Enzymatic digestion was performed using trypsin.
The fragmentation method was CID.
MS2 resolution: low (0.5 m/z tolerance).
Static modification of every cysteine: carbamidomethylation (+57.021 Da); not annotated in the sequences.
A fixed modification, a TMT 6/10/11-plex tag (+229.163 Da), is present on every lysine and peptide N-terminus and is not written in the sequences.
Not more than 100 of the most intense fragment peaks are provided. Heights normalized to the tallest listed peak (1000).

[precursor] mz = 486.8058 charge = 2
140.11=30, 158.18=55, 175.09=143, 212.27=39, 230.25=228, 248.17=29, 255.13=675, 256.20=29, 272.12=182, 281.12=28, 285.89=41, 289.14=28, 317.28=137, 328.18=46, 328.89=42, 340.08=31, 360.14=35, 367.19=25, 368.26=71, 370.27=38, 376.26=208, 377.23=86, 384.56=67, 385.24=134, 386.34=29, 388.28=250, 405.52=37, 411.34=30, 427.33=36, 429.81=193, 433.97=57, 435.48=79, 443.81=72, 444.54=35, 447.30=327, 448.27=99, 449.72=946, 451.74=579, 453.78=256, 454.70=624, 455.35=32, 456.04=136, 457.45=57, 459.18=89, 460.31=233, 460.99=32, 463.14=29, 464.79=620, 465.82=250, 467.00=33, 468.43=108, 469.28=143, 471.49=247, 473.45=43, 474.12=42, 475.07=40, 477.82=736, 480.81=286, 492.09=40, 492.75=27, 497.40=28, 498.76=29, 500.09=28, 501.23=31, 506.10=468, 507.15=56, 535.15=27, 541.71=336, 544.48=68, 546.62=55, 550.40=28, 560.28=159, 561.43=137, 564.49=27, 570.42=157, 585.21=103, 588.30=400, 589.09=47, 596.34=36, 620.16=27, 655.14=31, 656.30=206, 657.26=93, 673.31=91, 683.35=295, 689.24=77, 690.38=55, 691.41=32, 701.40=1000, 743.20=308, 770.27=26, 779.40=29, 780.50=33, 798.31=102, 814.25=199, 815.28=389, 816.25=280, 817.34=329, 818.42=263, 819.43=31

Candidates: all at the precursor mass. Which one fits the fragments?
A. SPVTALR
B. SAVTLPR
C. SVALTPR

B
Ion types: b and y; matched: 7 for A, 11 for B and 7 for C.

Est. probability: 90%
Matched peaks: 701.40 = b5 | 477.82 = precursor-H2O++ | 588.30 = b4 | 683.35 = b5-H2O | 388.28 = b2 | 656.30 = y6 | 272.12 = y2 | 570.42 = b4-H2O | 469.28 = b3-H2O or y4-NH3 | 175.09 = y1 | 317.28 = b1 | 385.24 = y3 | 585.21 = y5 | 798.31 = b6 | 657.26 = y6 isotope | 459.18 = a3 | 370.27 = b2-H2O | 360.14 = a2 | 780.50 = b6-H2O | 386.34 = y3 isotope | 289.14 = a1 | 367.19 = y3-H2O